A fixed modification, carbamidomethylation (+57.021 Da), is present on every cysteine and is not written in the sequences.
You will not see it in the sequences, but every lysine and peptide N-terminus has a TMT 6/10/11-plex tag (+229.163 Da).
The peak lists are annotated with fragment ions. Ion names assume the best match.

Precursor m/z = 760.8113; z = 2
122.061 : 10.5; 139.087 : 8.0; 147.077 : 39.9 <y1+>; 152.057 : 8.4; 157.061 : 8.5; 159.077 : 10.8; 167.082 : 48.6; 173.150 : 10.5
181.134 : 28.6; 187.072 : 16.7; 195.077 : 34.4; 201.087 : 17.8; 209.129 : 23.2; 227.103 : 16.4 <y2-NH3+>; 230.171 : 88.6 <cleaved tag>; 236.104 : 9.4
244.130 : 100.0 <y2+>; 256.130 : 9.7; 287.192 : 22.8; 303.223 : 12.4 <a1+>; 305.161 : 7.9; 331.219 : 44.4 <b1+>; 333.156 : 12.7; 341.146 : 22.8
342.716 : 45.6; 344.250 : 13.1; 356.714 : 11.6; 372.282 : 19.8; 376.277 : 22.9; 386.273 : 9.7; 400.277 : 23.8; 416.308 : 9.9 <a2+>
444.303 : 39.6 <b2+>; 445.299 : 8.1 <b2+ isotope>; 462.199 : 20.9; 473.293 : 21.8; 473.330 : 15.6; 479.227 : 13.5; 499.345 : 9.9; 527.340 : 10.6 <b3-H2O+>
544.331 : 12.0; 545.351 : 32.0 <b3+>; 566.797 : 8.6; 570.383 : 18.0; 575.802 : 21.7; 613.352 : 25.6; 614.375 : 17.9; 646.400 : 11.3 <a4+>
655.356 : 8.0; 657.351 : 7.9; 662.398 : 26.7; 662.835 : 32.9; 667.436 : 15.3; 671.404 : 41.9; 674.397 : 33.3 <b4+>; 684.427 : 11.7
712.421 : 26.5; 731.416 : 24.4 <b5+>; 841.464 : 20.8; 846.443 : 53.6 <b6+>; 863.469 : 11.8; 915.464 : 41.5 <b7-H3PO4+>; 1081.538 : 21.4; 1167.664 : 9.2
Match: TLTEGDS(ph)PS(ph)PQ
Confidence: very strong
PTMs: phosphorylation on S7 and phosphorylation on S9 | Calculated monoisotopic mass: 1519.6047 Da | Precursor mass error: +2.2 ppm | Share of listed intensity explained: 39% | Bond coverage: 8 of 10 | Source protein: Transmembrane ascorbate-dependent reductase CYB561 (Cyb561, Q60720) | Residues: 240-250 | Precursor neutral mass: 1519.608 Da | Order not shown by the fragments: S7-S9

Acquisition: Taxonomy: Mus musculus. Sample conditions: strain: C57BL/6J; material: pancreatic islets.